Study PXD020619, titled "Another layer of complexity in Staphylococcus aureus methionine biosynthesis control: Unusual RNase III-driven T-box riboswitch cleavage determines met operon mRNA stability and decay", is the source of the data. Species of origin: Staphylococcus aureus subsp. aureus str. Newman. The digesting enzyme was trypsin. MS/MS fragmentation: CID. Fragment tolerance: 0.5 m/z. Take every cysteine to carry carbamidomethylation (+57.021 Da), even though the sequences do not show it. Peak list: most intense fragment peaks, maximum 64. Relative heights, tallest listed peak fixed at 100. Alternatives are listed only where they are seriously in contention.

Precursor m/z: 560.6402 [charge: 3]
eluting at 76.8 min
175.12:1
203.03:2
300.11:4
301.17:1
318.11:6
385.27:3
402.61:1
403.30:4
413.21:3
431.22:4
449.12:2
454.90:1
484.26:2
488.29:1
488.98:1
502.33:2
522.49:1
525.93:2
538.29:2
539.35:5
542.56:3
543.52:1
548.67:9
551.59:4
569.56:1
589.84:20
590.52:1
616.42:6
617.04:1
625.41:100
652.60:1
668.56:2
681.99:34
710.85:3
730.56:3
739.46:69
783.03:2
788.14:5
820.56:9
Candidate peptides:
#1 DSDIATTATK[Label:13C(6)15N(2)]VELATK[Label:13C(6)15N(2)] (99%)
Modified residues: a heavy SILAC label on K10 and a heavy SILAC label on K16 | Formula: C58[13C]12H122N14[15N]4O28 | Monoisotopic mass: 1678.8960 Da | Error: +1.7 ppm | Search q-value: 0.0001 | Observed mass: 1678.899 Da
Peak labels: y10++ = 539.35 | y11++ = 589.84 | y12++ = 625.41 | y13++ = 681.99 | y14++ = 739.46 | b3 = 318.11 | b4 = 431.22 | b5 = 502.33 | y12-H2O++ = 616.42 | y14-H2O++ = 730.56 | b3-H2O = 300.11 | b4-H2O = 413.21 | b5-H2O = 484.26